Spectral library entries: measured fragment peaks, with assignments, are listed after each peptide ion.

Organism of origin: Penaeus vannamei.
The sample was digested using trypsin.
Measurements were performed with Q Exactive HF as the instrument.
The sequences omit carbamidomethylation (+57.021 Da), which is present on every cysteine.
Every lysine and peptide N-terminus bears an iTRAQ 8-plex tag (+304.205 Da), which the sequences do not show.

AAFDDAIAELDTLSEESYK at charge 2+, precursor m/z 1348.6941
136.075|32 = immonium Y
143.101|236
143.110|126
145.099|304
145.110|111
161.111|97
163.111|157
188.110|40
188.151|40
199.071|33 = internal DT-H2O
201.086|42 = internal AE
201.182|747
215.120|38
217.081|56 = internal DT
219.192|450
233.132|56
251.141|115
253.079|60
304.227|71
305.211|215 = intact tag
312.155|42 = internal LDT-H2O
330.165|34 = internal LDT
348.252|76 = a1
375.247|61
376.247|1000 = b1
414.206|101
419.290|93 = a2
447.284|491 = b2
450.312|37
451.316|392 = y1
483.226|38
540.287|34
566.358|84 = a3
594.352|178 = b3
606.219|39
611.383|47
612.269|32
614.382|171 = y2
677.255|33
701.412|230 = y3
709.380|380 = b4
824.406|646 = b5
830.457|135 = y4
867.446|60 = a6
894.439|39
895.443|586 = b6
956.448|39
959.487|52 = y5
980.530|77 = a7
1007.525|35
1008.530|347 = b7
1046.520|138 = y6
1079.567|222 = b8
1159.597|41 = y7
1208.606|201 = b9
1209.625|98
1260.657|103 = y8
1321.675|60 = b10
1375.676|57 = y9
1436.718|115 = b11
1617.808|36 = y11
1688.831|77 = y12
1689.855|45
2392.096|35
Confidence: very strong, 99%